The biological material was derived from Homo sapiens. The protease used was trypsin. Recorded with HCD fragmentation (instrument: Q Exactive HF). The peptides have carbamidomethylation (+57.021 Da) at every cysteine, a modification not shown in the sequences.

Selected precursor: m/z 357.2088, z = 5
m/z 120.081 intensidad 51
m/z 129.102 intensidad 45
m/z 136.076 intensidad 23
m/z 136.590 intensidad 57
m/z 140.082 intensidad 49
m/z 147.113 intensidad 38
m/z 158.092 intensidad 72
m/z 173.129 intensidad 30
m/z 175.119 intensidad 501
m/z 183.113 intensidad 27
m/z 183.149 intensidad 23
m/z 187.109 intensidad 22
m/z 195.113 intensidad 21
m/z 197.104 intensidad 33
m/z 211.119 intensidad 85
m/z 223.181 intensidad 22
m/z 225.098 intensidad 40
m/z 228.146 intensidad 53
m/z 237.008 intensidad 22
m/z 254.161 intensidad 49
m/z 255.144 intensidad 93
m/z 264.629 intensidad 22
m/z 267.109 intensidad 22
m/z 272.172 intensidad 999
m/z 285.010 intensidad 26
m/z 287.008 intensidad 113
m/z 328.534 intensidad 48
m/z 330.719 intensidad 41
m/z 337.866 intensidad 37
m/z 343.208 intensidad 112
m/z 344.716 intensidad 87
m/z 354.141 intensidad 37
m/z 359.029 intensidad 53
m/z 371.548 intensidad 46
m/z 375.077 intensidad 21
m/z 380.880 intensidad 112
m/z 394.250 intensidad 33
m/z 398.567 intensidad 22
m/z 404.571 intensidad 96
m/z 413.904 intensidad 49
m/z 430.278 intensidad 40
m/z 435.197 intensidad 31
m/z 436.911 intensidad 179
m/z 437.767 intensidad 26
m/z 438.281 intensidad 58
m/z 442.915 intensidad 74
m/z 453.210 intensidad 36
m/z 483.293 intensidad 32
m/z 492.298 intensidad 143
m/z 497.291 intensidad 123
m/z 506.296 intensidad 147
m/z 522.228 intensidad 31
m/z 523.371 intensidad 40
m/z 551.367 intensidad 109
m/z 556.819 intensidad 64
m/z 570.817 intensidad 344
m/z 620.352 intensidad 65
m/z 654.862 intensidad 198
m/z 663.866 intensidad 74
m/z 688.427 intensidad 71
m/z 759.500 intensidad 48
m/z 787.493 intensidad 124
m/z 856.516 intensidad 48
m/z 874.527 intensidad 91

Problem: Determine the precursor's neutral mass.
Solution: With 1.00728 as the proton mass, (m/z − 1.00728) × 5 = 1781.008 Da.

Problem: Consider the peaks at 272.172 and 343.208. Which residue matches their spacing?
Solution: That is a gap of 71.036, so it matches alanine (A) (residue mass 71.037).

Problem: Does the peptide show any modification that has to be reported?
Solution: None to report.

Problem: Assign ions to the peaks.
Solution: 175.119 y1 +R | 272.172 y2 +P | 136.590 y2 2+ | 343.208 y3 +A | 228.146 b2 +AR | 438.281 b4 +PI | 551.367 b5 +L | 688.427 b6 +H | 344.716 b6 2+ | 787.493 b7 +V | 394.250 b7 2+ | 874.527 b8 +S | 437.767 b8 2+ | 506.296 b9 2+ +H | 337.866 b9 3+ | 570.817 b10 2+ +E | 380.880 b10 3+ | 620.352 b11 2+ +V | 413.904 b11 3+ | 663.866 b12 2+ +S | 442.915 b12 3+ | 158.092 y1-NH3 | 254.161 y2-H2O | 255.144 y2-NH3 | 211.119 b2-NH3 | 856.516 b8-H2O | 497.291 b9-H2O 2+ | 654.862 b12-H2O 2+ | 523.371 a5 | 759.500 a7 | 187.109 int VS | 197.104 int SH-CO | 225.098 int SH | 267.109 int HE | 354.141 int SHE | 453.210 int VSHE

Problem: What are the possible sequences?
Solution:
  ARPILHVSHEVSIAPR 0.99

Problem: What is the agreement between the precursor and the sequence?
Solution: theoretical_mz=357.2085; error=+0.9 ppm.

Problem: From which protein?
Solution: Integrin alpha-7 (ITGA7, Q13683), residues 515 to 530.

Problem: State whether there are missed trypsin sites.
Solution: None present.